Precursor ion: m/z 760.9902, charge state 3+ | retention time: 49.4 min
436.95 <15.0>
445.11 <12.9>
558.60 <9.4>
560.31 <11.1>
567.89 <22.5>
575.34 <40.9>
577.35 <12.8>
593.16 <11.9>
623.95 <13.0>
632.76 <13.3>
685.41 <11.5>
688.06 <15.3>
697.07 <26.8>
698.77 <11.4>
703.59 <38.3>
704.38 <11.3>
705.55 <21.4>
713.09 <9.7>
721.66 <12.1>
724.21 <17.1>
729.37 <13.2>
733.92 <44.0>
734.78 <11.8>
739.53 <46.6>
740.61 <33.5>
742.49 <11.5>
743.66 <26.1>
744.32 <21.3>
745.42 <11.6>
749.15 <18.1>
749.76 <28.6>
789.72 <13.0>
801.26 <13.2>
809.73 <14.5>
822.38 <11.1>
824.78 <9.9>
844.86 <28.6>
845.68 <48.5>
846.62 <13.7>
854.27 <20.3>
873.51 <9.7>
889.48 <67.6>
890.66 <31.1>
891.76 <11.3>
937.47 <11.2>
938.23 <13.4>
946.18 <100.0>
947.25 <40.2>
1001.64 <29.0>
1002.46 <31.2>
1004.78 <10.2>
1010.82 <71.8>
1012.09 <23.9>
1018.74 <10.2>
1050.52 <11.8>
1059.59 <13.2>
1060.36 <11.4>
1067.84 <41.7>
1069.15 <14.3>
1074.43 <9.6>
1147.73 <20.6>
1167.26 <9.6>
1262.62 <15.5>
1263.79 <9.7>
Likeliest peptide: M(ox)NESDAHAFDEEWQSEVLK
Reliability: 0.99
Modifications: oxidation on M1
Theoretical neutral mass: 2279.9641 Da
Source protein: Myeloid leukemia factor 1 (MLF1, P58340)
Taxon: Homo sapiens
Observed mass: 2279.949 Da
Specificity: one end was not made by the enzyme
Order taken from the database: M1-N2, S4-D5, S15-K19
Explained peaks: b8²⁺ = 436.95; b10²⁺ = 567.89; y5 = 575.34; b5 = 593.16; y6-H2O = 685.41; y6 = 703.59; y11²⁺ = 705.55; b13²⁺ = 789.72; b7 = 801.26; y13²⁺ = 809.73; y14²⁺ or b14-H2O²⁺ = 844.86; b14²⁺ or b8-H2O = 854.27; y7 = 889.48; y7 isotope = 890.66; y16²⁺ = 946.18; y17²⁺ = 1010.82; y8 = 1018.74; y18²⁺ or b18²⁺ = 1067.84; y9 = 1147.73; y10 = 1262.62; y10 isotope = 1263.79

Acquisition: Sample origin: Homo sapiens. The protease used was trypsin. Fragment spectra were generated by CID and measured on LTQ Orbitrap Velos. The fragment scans are low resolution (about ±0.5 m/z).